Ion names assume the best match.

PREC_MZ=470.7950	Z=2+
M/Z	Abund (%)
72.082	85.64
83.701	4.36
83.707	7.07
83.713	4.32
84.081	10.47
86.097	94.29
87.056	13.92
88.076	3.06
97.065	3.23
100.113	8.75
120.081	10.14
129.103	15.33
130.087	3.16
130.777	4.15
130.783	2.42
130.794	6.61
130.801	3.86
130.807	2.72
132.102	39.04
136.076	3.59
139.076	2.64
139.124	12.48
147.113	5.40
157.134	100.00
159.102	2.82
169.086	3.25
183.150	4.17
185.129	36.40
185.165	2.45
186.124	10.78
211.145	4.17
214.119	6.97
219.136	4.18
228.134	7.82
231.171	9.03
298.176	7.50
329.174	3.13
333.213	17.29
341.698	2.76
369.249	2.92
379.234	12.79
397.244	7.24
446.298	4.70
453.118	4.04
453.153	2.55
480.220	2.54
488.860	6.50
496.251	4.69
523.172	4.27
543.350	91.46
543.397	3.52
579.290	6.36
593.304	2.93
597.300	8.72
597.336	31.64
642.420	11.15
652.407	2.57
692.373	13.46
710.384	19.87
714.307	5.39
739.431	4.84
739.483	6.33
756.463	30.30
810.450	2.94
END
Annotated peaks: a2 = 157.134, immonium L/I = 86.097, y5 = 543.350, immonium V = 72.082, b2 = 185.129, y7 = 756.463, y3 = 333.213, y1-H2O = 129.103, immonium N = 87.056, y6 = 642.420, internal NV-CO = 186.124, immonium K-NH3 = 84.081, internal LN = 228.134, internal PIS = 298.176, internal VPIS = 397.244, internal NV = 214.119, y1 = 147.113, y7-NH3 = 739.431, y4 = 446.298, internal PI = 211.145, internal PI-CO = 183.150, y1-NH3 = 130.087
Suggested sequence: ALNVPISVK, almost certain
Modified residues: none; Molecular formula: C43H77N11O12; Theoretical neutral mass: 939.5753 Da; Precursor error: +0.1 ppm; Cleavages seen: 6 of 8; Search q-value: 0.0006; From protein: Zinc finger protein 148 (ZNF148, Q9UQR1); Location: 107-115; Observed mass: 939.575 Da; Order not fixed by the main ion series: A1-L2, S7-V8

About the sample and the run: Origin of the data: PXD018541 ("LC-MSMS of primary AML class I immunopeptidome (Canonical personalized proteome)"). Taxonomy: Homo sapiens. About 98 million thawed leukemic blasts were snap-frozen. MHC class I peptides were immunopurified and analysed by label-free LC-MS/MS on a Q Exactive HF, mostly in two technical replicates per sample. Sample conditions: material: leukemic blasts; clinical group: acute myeloid leukemia; extract: MHC class I peptides. The experiment did not involve protease digestion of the sample. Instrument = Q Exactive HF.